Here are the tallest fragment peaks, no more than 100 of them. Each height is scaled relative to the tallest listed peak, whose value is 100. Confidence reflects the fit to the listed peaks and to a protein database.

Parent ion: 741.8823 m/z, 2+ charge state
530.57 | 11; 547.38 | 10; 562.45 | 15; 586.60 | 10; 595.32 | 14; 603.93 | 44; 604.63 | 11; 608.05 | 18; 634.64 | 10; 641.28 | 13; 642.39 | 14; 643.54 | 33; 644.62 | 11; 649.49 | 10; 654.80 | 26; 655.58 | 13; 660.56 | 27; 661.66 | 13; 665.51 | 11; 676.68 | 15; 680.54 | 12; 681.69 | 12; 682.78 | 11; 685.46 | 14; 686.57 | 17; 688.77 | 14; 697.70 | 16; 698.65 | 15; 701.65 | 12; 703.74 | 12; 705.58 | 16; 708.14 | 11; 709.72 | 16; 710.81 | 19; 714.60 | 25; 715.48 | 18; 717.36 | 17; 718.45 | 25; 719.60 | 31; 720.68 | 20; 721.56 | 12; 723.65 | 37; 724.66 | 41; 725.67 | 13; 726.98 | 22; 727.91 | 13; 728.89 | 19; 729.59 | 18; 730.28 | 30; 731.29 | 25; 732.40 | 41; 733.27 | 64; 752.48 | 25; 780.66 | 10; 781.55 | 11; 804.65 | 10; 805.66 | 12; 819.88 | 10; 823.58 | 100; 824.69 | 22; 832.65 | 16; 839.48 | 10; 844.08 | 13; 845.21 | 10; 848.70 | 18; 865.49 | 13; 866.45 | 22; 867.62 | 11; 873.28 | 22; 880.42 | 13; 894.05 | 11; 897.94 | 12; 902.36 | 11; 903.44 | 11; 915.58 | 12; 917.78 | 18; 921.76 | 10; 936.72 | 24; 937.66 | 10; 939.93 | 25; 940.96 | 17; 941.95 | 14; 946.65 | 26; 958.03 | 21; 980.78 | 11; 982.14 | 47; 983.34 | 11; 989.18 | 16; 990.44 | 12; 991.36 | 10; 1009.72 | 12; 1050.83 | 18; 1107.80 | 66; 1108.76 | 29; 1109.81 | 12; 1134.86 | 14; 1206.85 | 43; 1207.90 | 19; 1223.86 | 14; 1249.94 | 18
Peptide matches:
1. LYVGNIAW(+3.99)NVDSK (90%)
Mods: oxidation to kynurenine on W8; Bond coverage: 9 of 12; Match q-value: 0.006; Taxon: Selaginella moellendorffii; Precursor neutral mass: 1481.750 Da; Residues the ladder does not order: L1-Y2, N9-V10, S12-K13
Labelled peaks: b5 547.38, y5 562.45, y11++ 603.93, b6-NH3 643.54, b6-NH3 13C 644.62, b6 660.56, b6 13C 661.66, prec-H2O++ 733.27, y6 752.48, y7 823.58, y7 13C 824.69, b8 921.76, y8 936.72, y8 13C 937.66, y9 1050.83, y10 1107.80, y10 13C 1108.76, b10 1134.86, y11 1206.85, y11 13C 1207.90, b11 1249.94

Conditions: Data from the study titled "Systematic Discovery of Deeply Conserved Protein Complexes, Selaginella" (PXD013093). Organism(s): Selaginella moellendorffii. Sample conditions: run type: fraction series; material: green tissue; extract: native protein extract, size exclusion chromatography; fraction: SEC fraction 20. The protein sample was treated with trypsin for digestion. The instrument used was Orbitrap Fusion Lumos. MS2 resolution: low (0.5 m/z tolerance).